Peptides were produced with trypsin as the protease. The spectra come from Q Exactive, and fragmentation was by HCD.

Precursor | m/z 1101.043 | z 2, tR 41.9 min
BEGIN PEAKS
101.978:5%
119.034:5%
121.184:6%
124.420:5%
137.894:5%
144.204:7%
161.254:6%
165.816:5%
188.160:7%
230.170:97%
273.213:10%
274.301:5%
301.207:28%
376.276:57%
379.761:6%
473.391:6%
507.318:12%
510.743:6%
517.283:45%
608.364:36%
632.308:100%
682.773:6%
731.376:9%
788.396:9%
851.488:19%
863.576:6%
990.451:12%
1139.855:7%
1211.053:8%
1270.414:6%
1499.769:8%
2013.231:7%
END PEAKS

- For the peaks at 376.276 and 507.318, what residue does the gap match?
  A gap of 131.042 fits methionine (M), residue mass 131.040.

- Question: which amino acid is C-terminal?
  Lysine, written K.

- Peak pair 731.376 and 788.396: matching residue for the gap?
  Observed 57.020, residue mass 57.021, matched to glycine (G).

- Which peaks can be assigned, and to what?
  y1 376.276, y2 507.318, y3 608.364, y6 851.488, b1 301.207, b3 517.283, b4 632.308, b5 731.376, b6 788.396, b8 990.451, a1 273.213, intact tag 230.170

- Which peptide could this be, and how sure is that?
  (+229.16)-ATN(+0.98)DVGSDTC(+57.02)VGSVTMK(+229.16)
Match confidence: firm, 98%
Could also be: nothing close

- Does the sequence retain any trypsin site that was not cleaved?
  It has none.

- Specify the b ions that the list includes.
  b1, b3, b4, b5, b6 and b8.

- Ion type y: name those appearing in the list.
  y1, y2, y3 and y6.

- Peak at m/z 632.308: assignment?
  m/z 632.308 corresponds to b4, i.e. the first 4 residues (ATND), charge 1+.